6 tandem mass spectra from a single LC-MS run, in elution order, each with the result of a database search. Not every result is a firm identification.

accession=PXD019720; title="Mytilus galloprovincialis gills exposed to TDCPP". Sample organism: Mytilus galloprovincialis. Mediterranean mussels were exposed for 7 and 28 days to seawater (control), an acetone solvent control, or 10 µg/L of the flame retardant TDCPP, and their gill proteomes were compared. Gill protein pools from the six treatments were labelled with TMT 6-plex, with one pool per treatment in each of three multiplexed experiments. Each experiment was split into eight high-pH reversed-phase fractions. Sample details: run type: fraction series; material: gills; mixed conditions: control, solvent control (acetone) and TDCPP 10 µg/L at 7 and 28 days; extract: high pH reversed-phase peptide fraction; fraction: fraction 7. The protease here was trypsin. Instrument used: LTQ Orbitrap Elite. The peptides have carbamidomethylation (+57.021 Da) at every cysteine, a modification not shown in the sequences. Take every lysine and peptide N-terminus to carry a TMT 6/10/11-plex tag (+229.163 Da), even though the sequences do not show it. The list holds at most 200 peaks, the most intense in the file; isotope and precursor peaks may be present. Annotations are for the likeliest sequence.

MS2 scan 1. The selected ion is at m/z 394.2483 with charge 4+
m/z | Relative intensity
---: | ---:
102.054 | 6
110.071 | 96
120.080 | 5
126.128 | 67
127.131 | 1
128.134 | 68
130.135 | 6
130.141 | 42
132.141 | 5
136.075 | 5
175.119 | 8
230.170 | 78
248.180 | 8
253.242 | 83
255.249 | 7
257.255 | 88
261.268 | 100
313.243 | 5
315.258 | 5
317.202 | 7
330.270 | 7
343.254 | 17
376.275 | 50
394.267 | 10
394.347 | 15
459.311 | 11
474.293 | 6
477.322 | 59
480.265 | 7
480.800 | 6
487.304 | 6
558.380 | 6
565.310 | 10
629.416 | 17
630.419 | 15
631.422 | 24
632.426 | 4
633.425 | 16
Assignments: 102.05 [imm. E] | 110.07 [imm. H] | 126.13 [reporter ion] | 127.13 [reporter ion] | 128.13 [reporter ion] | 130.14 [reporter ion] | 130.14 [reporter ion] | 230.17 [intact tag] | 315.26 [a1+] | 343.25 [b1+] | 376.28 [y1+] | 459.31 [y2-H2O+] | 474.29 [b2+] | 477.32 [y2+] | 480.80 [b4++]
Putative peptide: LMKEHTK, 0.90
Precursor error: +0.7 ppm | Intensity explained: 53% | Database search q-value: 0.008 | Order taken from the database: K3-E4

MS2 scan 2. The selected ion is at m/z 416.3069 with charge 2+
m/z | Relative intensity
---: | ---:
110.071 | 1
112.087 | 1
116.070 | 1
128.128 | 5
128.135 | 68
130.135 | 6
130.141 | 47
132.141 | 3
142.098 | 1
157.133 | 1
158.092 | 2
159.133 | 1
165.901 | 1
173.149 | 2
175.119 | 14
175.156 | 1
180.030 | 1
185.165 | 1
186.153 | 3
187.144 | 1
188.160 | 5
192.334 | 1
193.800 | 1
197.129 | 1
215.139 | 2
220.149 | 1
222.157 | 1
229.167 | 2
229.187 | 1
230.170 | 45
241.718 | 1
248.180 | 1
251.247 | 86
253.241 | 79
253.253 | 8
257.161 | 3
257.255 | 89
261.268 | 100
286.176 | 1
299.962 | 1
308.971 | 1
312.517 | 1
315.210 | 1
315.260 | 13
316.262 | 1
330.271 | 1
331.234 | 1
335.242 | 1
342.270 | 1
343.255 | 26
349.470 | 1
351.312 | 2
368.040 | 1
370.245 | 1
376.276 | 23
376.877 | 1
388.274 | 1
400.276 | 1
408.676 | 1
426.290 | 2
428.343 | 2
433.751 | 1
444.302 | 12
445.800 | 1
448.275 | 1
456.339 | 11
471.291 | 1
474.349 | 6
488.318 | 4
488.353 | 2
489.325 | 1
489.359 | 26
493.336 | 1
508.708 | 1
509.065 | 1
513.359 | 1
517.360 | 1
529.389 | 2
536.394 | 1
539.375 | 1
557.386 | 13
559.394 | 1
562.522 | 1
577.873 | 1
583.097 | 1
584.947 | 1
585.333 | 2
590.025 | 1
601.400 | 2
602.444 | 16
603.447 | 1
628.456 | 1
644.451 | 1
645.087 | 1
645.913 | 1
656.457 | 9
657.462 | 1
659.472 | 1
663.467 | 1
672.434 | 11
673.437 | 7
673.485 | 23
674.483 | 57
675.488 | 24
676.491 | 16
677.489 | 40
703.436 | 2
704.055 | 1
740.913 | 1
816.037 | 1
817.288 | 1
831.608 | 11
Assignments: none
Putative peptide: no confident match

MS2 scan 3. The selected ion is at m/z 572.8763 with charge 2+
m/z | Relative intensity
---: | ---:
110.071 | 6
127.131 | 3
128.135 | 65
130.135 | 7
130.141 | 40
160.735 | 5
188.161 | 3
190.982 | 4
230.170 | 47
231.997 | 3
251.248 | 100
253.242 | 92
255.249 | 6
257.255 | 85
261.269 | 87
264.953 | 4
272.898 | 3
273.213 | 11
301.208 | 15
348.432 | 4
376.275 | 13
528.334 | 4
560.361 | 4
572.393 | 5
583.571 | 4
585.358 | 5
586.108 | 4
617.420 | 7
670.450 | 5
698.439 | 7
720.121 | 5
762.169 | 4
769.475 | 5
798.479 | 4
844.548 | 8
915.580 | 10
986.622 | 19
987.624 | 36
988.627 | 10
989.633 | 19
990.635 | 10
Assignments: 127.13 [reporter ion] | 128.14 [reporter ion] | 130.14 [reporter ion] | 130.14 [reporter ion] | 230.17 [intact tag] | 273.21 [a1+] | 301.21 [b1+] | 376.28 [y1+] | 528.33 [b3+] | 585.36 [b4+] | 617.42 [y4+] | 670.45 [a5+] | 698.44 [b5+] | 769.48 [b6+] | 844.55 [y6+]
Putative peptide: ALNGLAK, 0.60; or something else, 0.40

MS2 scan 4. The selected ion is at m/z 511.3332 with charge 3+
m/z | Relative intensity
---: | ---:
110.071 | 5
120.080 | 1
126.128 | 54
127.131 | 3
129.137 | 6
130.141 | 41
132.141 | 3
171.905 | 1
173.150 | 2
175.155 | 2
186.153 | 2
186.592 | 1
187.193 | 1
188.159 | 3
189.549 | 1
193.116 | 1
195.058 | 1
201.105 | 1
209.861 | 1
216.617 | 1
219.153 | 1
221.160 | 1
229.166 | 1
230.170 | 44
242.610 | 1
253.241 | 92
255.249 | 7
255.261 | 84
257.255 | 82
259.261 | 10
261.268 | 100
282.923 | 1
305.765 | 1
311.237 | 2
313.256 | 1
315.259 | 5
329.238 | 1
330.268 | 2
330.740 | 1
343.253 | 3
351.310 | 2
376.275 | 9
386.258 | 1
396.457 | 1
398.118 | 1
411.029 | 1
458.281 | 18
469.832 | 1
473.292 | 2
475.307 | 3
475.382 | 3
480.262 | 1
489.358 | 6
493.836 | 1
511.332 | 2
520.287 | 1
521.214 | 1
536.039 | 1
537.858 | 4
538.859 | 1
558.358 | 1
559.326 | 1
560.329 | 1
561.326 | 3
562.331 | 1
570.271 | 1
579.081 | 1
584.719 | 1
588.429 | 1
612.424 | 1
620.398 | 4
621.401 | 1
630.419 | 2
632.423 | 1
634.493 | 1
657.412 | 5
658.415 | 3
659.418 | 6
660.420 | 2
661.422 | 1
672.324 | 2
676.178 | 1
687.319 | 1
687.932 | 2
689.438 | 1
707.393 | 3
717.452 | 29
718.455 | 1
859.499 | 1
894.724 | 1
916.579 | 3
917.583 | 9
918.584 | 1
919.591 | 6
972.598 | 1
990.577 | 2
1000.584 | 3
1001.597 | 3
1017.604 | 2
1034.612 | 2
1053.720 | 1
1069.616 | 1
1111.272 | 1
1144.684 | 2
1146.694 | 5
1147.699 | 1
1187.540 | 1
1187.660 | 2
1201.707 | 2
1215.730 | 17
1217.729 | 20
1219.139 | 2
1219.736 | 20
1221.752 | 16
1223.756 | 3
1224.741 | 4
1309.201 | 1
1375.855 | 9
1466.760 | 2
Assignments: 126.13 [reporter ion] | 127.13 [reporter ion] | 129.14 [reporter ion] | 130.14 [reporter ion] | 230.17 [intact tag] | 315.26 [a1+] | 343.25 [b1+] | 376.28 [y1+] | 458.28 [b2+] | 489.36 [y2+] | 511.33 [precursor+++] | 537.86 [y5++] | 620.40 [y3+] | 621.40 [y3+ iso1] | 717.45 [y4+] | 718.46 [y4+ iso1]
Putative peptide: IDKPMLK, 0.90
Precursor error: +0.1 ppm | Intensity explained: 27% | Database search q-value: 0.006 | Order taken from the database: none

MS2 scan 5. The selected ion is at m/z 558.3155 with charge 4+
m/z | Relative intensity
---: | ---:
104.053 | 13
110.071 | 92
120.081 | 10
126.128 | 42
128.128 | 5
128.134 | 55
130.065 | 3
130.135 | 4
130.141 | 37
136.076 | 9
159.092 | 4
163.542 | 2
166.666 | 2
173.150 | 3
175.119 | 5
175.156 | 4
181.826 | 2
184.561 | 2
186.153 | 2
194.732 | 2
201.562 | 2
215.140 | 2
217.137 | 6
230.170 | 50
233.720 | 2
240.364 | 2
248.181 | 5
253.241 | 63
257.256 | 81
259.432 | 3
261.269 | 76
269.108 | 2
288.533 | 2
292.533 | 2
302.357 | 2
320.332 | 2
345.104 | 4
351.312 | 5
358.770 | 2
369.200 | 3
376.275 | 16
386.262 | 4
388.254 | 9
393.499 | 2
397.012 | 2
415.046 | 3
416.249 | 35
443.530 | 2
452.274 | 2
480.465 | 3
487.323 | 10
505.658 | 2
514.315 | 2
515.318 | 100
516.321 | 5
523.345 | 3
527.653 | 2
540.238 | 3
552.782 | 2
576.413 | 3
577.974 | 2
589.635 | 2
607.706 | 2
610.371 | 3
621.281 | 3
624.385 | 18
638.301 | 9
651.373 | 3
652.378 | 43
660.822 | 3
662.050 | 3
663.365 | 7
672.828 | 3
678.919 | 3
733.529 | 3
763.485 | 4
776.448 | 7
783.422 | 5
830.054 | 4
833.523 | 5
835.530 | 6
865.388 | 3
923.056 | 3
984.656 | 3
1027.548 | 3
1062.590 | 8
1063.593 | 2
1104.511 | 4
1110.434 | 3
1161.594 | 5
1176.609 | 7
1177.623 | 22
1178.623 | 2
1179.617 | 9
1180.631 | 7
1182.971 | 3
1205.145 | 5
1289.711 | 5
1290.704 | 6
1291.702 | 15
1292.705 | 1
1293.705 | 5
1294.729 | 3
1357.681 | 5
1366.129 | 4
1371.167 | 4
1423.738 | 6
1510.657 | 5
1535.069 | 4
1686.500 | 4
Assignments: 104.05 [imm. M] | 110.07 [imm. H] | 126.13 [reporter ion] | 128.13 [reporter ion] | 128.13 [reporter ion] | 130.14 [reporter ion] | 130.14 [reporter ion] | 159.09 [imm. W] | 230.17 [intact tag] | 345.10 [internal-DND] | 376.28 [y1+] | 388.25 [a1+] | 416.25 [b1+] | 487.32 [a2+] | 515.32 [b2+] | 516.32 [b2+ iso1] | 610.37 [y6++] | 624.39 [a3+] | 652.38 [b3+] | 733.53 [y2+] | 783.42 [b4+]
Putative peptide: WVHMIDNDAWKK, 0.80; or something else, 0.20

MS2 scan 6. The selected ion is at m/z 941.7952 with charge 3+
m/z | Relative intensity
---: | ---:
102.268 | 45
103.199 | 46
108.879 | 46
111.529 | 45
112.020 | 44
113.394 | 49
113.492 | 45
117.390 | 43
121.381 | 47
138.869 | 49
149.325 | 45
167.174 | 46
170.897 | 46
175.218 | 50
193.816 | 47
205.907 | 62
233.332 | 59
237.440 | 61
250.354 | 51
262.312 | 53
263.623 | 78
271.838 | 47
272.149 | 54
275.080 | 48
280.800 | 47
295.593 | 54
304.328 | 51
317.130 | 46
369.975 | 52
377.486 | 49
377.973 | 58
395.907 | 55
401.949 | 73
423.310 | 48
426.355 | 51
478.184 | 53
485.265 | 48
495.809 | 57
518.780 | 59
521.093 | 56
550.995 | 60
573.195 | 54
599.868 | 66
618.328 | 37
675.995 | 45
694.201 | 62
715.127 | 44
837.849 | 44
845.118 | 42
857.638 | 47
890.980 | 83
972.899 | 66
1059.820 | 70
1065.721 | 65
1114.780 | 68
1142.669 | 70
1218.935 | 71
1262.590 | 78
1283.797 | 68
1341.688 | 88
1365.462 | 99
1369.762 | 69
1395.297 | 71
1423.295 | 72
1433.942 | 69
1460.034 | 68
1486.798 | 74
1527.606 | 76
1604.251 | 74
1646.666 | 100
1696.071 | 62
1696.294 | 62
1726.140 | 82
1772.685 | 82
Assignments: none
Putative peptide: not identified